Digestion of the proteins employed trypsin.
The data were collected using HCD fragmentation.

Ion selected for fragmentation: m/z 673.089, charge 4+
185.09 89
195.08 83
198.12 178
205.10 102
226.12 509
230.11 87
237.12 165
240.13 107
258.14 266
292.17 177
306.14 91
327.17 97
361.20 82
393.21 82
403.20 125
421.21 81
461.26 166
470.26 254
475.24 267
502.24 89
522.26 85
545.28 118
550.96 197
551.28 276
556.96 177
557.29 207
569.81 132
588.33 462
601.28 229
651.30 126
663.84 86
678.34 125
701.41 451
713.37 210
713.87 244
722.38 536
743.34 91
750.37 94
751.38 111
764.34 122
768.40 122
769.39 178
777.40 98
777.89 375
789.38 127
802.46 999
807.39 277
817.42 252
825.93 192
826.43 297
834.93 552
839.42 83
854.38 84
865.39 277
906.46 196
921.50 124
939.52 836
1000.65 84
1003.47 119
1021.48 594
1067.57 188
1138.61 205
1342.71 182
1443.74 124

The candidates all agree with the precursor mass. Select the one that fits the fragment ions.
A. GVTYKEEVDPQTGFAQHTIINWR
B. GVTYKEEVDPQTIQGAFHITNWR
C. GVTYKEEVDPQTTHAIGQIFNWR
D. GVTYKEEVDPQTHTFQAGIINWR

A fits best. The b and y ions that match come to 21 for A, 15 for B, 13 for C and 15 for D.

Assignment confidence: 99%
Fragment matches: 802.46 -> y6+, 939.52 -> y7+, 1021.48 -> b9+, 834.93 -> y14++, 722.38 -> y12++, 226.12 -> internal-PQ, 588.33 -> y4+, 701.41 -> y5+, 777.89 -> y13-NH3++, 826.43 -> y14-H2O++ M+1, 807.39 -> b7+, 475.24 -> y3+, 258.14 -> b3+, 470.26 -> y7++, 713.87 -> y12-NH3++, 713.37 -> y12-H2O++, 557.29 -> y14+++ M+1, 1138.61 -> y9+, 906.46 -> b8+, 825.93 -> y14-H2O++, 1067.57 -> y8+, 1342.71 -> y11+, 198.12 -> internal-PQ-CO, 292.17 -> internal-YK, 556.96 -> y14+++, 461.26 -> y7-H2O++, 569.81 -> y9++, 789.38 -> b7-H2O+, 403.20 -> b4-H2O+, 678.34 -> b6+, 921.50 -> y7-H2O+, 1443.74 -> y12+, 1003.47 -> b9-H2O+, 240.13 -> b3-H2O+, 205.10 -> internal-GF, 777.40 -> y13-H2O++, 327.17 -> internal-PQT, 306.14 -> internal-TGF, 502.24 -> b9-H2O++, 230.11 -> internal-QT, 522.26 -> internal-TYKE, 393.21 -> a4+, 361.20 -> y2+, 421.21 -> b4+